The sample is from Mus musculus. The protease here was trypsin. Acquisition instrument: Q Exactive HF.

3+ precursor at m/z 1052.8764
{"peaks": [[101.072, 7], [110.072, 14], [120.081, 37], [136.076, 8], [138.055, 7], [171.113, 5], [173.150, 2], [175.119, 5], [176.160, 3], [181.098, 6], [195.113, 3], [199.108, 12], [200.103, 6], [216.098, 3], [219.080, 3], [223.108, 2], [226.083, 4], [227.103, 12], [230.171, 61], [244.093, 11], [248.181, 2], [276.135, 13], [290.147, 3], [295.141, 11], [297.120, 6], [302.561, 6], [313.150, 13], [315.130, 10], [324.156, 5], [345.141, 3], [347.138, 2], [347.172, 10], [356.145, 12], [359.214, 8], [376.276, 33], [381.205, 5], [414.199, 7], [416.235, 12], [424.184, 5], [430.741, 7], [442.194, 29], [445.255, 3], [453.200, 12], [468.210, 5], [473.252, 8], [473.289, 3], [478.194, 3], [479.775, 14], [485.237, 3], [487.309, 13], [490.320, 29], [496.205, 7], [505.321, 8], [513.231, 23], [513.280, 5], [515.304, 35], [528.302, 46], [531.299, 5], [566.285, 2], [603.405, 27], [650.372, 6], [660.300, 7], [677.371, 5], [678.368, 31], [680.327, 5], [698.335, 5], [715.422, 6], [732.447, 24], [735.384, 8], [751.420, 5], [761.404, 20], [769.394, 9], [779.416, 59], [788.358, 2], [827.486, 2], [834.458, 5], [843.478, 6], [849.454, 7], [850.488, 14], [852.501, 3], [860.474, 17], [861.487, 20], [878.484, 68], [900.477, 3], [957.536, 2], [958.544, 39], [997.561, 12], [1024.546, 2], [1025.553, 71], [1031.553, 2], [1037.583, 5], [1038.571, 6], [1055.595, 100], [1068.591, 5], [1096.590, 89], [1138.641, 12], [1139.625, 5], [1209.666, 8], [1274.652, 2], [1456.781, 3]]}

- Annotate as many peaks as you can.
  376.276 y1 +K[+229.1629] | 490.320 y2 +N | 603.405 y3 +L | 732.447 y4 +E | 861.487 y5 +E | 958.544 y6 +P | 479.775 y6(2+) | 1055.595 y7 +P | 528.302 y7(2+) | 359.214 b1 +[+229.1629]-E | 416.235 b2 +G | 515.304 b3 +V | 678.368 b4 +Y | 779.416 b5 +T | 878.484 b6 +V | 1025.553 b7 +F | 1096.590 b8 +A | 473.289 y2-17 | 715.422 y4-17 | 843.478 y5-18 | 1037.583 y7-18 | 1038.571 y7-17 | 1138.641 y8-64 | 1209.666 y9-64 | 761.404 b5-18 | 860.474 b6-18 | 487.309 a3 | 650.372 a4 | 751.420 a5 | 850.488 a6 | 997.561 a7 | 1068.591 a8 | 171.113 internal-PT-28 | 181.098 internal-PT-18 | 195.113 internal-PP | 199.108 internal-PT | 200.103 internal-QA | 216.098 internal-TN | 219.080 internal-AM[+15.9949] | 226.083 internal-NE-18 | 227.103 internal-PE | 244.093 internal-NE | 276.135 internal-FQ | 295.141 internal-PTN-18 | 297.120 internal-NEA-18 | 313.150 internal-PTN | 315.130 internal-NEA | 324.156 internal-PPE | 345.141 internal-TNE | 347.138 internal-QAM[+15.9949] | 347.172 internal-AFQ | 356.145 internal-PEE | 442.194 internal-PTNE | 453.200 internal-PPEE | 513.231 internal-PTNEA | 566.285 internal-PPEEL | 660.300 internal-PTNEAF | 680.327 internal-PPEELN | 101.072 immonium Q | 120.081 immonium F | 136.076 immonium Y | 230.171 tag ion

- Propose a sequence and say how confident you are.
  [+229.1629]-EGVYTVFAPTNEAFQAM[+15.9949]PPEELNK[+229.1629] [99%]